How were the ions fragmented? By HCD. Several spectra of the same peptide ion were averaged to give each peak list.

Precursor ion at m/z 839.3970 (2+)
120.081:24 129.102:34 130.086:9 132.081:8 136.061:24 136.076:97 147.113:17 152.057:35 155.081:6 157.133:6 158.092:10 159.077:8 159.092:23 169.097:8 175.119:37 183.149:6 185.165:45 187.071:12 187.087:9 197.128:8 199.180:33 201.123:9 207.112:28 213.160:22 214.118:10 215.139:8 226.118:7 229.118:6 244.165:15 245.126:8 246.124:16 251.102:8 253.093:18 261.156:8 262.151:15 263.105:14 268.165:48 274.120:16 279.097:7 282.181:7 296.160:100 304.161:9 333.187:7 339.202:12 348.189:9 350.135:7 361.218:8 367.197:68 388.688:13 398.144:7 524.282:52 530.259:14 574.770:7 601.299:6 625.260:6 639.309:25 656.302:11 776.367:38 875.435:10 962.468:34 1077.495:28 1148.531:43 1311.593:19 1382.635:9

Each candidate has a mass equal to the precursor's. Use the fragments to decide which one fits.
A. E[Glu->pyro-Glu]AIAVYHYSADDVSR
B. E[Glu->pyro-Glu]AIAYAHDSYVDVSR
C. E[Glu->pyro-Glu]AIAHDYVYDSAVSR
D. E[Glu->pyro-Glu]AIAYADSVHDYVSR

Final answer: D, E[Glu->pyro-Glu]AIAYADSVHDYVSR.

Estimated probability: 0.99
Peak labels:
* 296.160 = b3
* 136.076 = imm Y
* 367.197 = b4
* 524.282 = y4
* 268.165 = a3
* 1148.531 = y10
* 776.367 = y6
* 175.119 = y1
* 962.468 = y8
* 1077.495 = y9
* 639.309 = y5
* 1311.593 = y11
* 253.093 = int HD
* 262.151 = y2
* 530.259 = b5
* 187.071 = int AD
* 339.202 = a4
* 656.302 = y11^2+
* 158.092 = y1-17
* 875.435 = y7
* 348.189 = int IAY
* 1382.635 = y12
* 245.126 = y2-17
* 159.077 = int AD-28
* 361.218 = y3
* 251.102 = int DY-28
* 279.097 = int DY
* 350.135 = int YAD
* 574.770 = y10^2+
* 155.081 = a2
* 601.299 = b6